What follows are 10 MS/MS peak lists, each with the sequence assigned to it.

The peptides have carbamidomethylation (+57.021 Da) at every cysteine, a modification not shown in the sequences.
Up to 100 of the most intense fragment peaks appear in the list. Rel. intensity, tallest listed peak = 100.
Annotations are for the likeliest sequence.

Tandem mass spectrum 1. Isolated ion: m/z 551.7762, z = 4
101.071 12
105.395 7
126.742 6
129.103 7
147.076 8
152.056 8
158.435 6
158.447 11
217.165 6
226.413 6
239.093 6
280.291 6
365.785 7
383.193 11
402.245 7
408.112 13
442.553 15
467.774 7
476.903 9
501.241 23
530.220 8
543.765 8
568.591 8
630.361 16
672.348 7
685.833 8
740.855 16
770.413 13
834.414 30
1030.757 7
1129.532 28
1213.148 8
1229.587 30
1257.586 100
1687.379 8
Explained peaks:
mz,ion
402.245,y3
630.361,y5
834.414,y7
501.241,b8++
1129.532,b9
1257.586,b10
685.833,b11++
568.591,b14+++
770.413,y7-CH4SO
1229.587,a10
101.071,immonium Q
Proposed peptide: FRGREM(+15.99)AHQQIGM(+15.99)EVLNR - 90%
Calculated monoisotopic mass: 2203.0739 Da
Mass error: +0.8 ppm
Measured neutral mass: 2203.076 Da

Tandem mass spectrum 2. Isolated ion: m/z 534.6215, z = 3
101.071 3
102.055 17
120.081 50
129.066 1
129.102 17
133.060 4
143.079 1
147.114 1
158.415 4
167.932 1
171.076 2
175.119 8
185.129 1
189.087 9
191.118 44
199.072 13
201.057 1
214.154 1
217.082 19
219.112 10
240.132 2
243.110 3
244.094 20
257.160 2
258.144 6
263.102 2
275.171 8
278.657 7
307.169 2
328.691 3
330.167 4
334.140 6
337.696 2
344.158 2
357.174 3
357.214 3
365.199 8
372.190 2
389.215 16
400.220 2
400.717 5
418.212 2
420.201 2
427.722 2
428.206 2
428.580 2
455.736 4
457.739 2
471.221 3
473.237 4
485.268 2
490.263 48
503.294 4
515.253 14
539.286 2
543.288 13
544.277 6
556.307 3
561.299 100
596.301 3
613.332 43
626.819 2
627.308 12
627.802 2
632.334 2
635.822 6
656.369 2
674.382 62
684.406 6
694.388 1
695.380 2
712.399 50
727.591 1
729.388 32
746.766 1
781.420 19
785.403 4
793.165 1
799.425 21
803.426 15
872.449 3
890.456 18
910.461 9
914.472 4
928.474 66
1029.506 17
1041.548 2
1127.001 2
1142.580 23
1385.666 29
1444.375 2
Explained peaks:
mz,ion
147.114,y1
275.171,y2
389.215,y3
490.263,y4
561.299,y5
674.382,y6
337.696,y6++
803.426,y7
890.456,y8
357.214,b3
485.268,b4
556.307,b5
278.657,b5++
613.332,b6
307.169,b6++
712.399,b7
799.425,b8
400.220,b8++
928.474,b9
1041.548,b10
129.102,y1-H2O
257.160,y2-H2O
258.144,y2-NH3
372.190,y3-NH3
473.237,y4-NH3
543.288,y5-H2O
544.277,y5-NH3
656.369,y6-H2O
328.691,y6-H2O++
785.403,y7-H2O
872.449,y8-H2O
1029.506,y10-NH3
539.286,b5-NH3
596.301,b6-NH3
694.388,b7-H2O
695.380,b7-NH3
781.420,b8-H2O
910.461,b9-H2O
455.736,b9-H2O++
684.406,a7
129.066,internal AG
185.129,internal LA
189.087,internal SE-CO
199.072,internal SE-H2O
217.082,internal SE
243.110,internal NQ
244.094,internal DQ
330.167,internal SEL
344.158,internal TNQ
101.071,immonium Q
102.055,immonium E
Proposed peptide: KLDQAGVSELATNQK - 99%
Calculated monoisotopic mass: 1600.8420 Da
Mass error: +0.4 ppm
Measured neutral mass: 1600.843 Da

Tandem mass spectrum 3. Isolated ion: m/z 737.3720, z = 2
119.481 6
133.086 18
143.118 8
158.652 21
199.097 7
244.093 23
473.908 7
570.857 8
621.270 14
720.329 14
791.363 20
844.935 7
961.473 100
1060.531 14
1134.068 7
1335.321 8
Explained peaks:
mz,ion
621.270,y5
720.329,y6
791.363,y7
961.473,y9
1060.531,y10
143.118,a2
244.093,internal DQ
Proposed peptide: GIDQVGLAVAEMDR - 90%
Calculated monoisotopic mass: 1472.7293 Da
Mass error: +0.1 ppm
Measured neutral mass: 1472.729 Da

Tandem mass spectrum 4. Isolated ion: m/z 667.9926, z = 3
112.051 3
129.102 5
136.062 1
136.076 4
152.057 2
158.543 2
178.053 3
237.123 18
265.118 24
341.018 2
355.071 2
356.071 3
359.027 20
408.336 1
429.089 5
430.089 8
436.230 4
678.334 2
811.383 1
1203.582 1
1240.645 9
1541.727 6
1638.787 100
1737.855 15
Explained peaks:
mz,ion
436.230,y4
1240.645,y11
678.334,y12++
1541.727,y14
1638.787,y15
1737.855,y16
265.118,b2
811.383,y15-NH3++
237.123,a2
136.076,immonium Y
Proposed peptide: TYVPADDYRVLGTDGFGR - 90%
Calculated monoisotopic mass: 2000.9592 Da
Mass error: -1.6 ppm
Measured neutral mass: 2000.956 Da

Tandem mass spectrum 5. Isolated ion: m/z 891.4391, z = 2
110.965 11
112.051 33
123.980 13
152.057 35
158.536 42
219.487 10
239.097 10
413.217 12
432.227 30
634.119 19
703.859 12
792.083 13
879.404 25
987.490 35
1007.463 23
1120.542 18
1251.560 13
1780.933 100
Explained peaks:
mz,ion
432.227,y4
879.404,y9
1007.463,y10
1120.542,y11
Proposed peptide: VINGFMIQGGGFEPGMK - 90%
Calculated monoisotopic mass: 1780.8640 Da
Mass error: -0.2 ppm
Measured neutral mass: 1780.864 Da

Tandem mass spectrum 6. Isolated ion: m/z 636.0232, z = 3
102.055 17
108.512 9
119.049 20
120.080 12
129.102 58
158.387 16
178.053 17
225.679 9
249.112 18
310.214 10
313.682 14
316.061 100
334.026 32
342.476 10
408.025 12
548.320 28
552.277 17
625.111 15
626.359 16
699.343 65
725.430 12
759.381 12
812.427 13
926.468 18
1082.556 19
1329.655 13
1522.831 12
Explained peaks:
mz,ion
552.277,y4
699.343,y5
812.427,y6
926.468,y7
1082.556,y9
626.359,b6
313.682,b6++
725.430,b7
120.080,immonium F
Proposed peptide: KVGVNQVVGVNLFDVYR - 99%
Calculated monoisotopic mass: 1905.0472 Da
Mass error: +0.3 ppm
Measured neutral mass: 1905.048 Da

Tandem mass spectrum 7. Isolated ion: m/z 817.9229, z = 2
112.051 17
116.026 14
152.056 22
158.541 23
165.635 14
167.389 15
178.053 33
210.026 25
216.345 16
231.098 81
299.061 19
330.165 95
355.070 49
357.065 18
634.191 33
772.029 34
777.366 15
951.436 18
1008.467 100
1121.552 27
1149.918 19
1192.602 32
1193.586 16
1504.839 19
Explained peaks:
mz,ion
951.436,y8
1008.467,y9
1121.552,y10
1192.602,y11
231.098,b2
330.165,b3
Proposed peptide: TEVIALGDAGEQLYR - 90%
Calculated monoisotopic mass: 1633.8312 Da
Mass error: +0.1 ppm
Measured neutral mass: 1633.831 Da

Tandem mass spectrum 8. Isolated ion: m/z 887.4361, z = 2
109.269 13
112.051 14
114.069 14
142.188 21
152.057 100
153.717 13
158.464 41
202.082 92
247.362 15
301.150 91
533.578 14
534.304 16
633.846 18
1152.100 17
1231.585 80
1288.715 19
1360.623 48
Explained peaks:
mz,ion
1231.585,y11
1360.623,y12
202.082,b2
301.150,b3
Proposed peptide: SNVLENNDVEDVAISR - 90%
Calculated monoisotopic mass: 1772.8541 Da
Mass error: +2.0 ppm
Measured neutral mass: 1772.858 Da

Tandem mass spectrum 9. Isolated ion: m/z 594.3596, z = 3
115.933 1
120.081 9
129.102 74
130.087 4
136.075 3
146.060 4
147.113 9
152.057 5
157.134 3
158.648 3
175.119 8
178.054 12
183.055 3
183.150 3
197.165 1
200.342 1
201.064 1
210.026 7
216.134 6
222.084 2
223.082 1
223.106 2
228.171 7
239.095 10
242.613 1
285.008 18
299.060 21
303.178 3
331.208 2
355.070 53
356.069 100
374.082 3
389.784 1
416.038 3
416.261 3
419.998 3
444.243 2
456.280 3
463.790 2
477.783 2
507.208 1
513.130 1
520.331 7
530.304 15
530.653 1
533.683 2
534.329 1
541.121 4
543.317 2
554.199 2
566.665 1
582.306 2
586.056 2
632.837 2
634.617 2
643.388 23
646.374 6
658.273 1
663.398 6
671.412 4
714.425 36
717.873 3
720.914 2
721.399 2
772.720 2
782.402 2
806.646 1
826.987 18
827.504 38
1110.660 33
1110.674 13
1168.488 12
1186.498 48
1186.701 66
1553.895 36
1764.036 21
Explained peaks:
mz,ion
175.119,y1
303.178,y2
416.261,y3
530.304,y4
643.388,y5
714.425,y6
827.504,y7
463.790,y8++
1110.660,y10
663.398,y12++
720.914,y13++
1553.895,y14
826.987,y15++
228.171,b2
456.280,b4
543.317,b5
671.412,b6
477.783,b9++
534.329,b10++
444.243,internal LDSK
Proposed peptide: KVLDSKPSVLALNIQR - 99%
Calculated monoisotopic mass: 1780.0571 Da
Mass error: -0.1 ppm
Measured neutral mass: 1780.057 Da

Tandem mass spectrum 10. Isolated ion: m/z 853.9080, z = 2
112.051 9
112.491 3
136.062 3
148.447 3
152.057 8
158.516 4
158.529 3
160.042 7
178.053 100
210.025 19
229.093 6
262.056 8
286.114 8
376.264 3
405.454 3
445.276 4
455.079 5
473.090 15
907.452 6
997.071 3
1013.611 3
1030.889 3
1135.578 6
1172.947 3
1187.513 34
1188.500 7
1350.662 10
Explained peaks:
mz,ion
445.276,y4
1135.578,y10
1350.662,y13
229.093,b2
286.114,b3
Proposed peptide: NNGASGADINNYAGQIK - 90%
Calculated monoisotopic mass: 1705.8020 Da
Mass error: -0.3 ppm
Measured neutral mass: 1705.801 Da

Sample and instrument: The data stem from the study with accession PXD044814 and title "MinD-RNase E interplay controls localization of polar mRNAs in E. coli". Derived from Escherichia coli. The protease used was trypsin. Analysis was carried out on Q Exactive Plus. Fragments with a clear isotope pattern were recalculated as singly charged ions.